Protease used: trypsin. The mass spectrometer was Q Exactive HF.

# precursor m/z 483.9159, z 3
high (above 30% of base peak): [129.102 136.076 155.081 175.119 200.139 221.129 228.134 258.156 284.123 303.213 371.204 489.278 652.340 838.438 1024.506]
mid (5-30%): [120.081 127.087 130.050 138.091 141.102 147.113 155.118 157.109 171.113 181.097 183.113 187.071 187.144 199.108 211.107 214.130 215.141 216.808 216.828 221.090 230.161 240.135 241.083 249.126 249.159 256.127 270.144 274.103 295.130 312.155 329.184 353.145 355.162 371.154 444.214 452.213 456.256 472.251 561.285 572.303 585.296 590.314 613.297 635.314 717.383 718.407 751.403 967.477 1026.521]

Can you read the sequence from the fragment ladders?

The 3+ precursor at m/z 483.9159 corresponds to a neutral mass of 1448.726 Da.

y fragments, read from the C-terminus, starting with one water and one proton (19.018):
y1 175.119: +156.101 = R
y2 303.213: +128.094 = K
y? 489.278: +186.065 = perhaps W, or A + D, or E + G (order unknown)
y? 652.340: +163.062 = Y
y? 751.403: +99.063 = V
y? 838.438: +87.035 = S
y? 967.477: +129.039 = E
y? 1024.506: +57.029 = G
Step from the final y ion to the whole peptide (MH+): 425.23 = a gap that this step does not resolve

With a proton (1.007) as the starting point, the b ladder from the N-terminus reads:
b2 228.134: +227.127 = perhaps A + R, or L/I + N, or Q + V (order unknown)
b3 329.184: +101.050 = T

From b 329.184, y 1024.506 and the neutral mass: 97.05 = P

Reading, N- to C-terminus: {227.127}TPGESVY{186.065}KR (unresolved stretches are given as masses).

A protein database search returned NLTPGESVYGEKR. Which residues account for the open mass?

NL accounts for the 227.127 gap (calc. 227.127).
GE accounts for the 186.065 gap (calc. 186.064).
Total: 1448.726 Da calculated, 1448.726 Da from the precursor.

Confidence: 0.99
Assignments:
  200.14 a2
  652.34 y5
  136.08 Y immonium
  303.21 y2
  175.12 y1
  155.08 PG internal
  1024.51 y9
  489.28 y4
  838.44 y7
  284.12 PGE internal
  228.13 b2
  211.11 b2-NH3
  187.14 LT-CO internal
  751.40 y6
  171.11 TP-CO internal
  371.15 PGES internal
  127.09 PG-CO internal
  967.48 y8
  199.11 TP internal
  256.13 TPG internal
  181.10 TP-H2O internal
  472.25 y4-NH3
  635.31 y5-NH3
  312.16 b3-NH3
  561.29 y10++
  329.18 b3
  215.14 LT internal
  187.07 GE internal
  274.10 GES internal
  157.11 y1-H2O
  221.09 YG internal